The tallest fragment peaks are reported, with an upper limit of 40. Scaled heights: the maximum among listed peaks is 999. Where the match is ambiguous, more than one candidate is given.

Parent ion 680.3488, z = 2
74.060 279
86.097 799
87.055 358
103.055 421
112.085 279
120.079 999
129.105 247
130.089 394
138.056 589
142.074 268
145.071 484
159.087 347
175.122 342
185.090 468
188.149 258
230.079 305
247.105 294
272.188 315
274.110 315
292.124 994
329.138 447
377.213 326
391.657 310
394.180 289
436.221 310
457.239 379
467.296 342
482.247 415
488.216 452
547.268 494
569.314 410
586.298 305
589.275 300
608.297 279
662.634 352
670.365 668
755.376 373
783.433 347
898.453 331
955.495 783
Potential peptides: {"SGFIGDLTIGSHR": "99%"}
Formula: C59H94N18O19 | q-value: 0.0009 | Protein: Uncharacterized protein LOC100577527 (100577527, A0A7M7GE53) | Protein positions: 52-64 | Organism: Apis mellifera | Neutral mass: 1358.683 Da
Fragment annotation:
74.060: immonium T
86.097: immonium L/I
112.085: immonium R-NH3
120.079: immonium F
175.122: y1
274.110: b3-H2O
292.124: b3
569.314: y5
670.365: y6
783.433: y7
898.453: y8
955.495: y9

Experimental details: The sample comes from Apis mellifera. Conditions of this sample: material: sperm; time: adult male, 2-3 weeks after emergence; method: MudPIT, strong cation exchange then C18, Agilent QTOF. The proteins were cleaved with trypsin.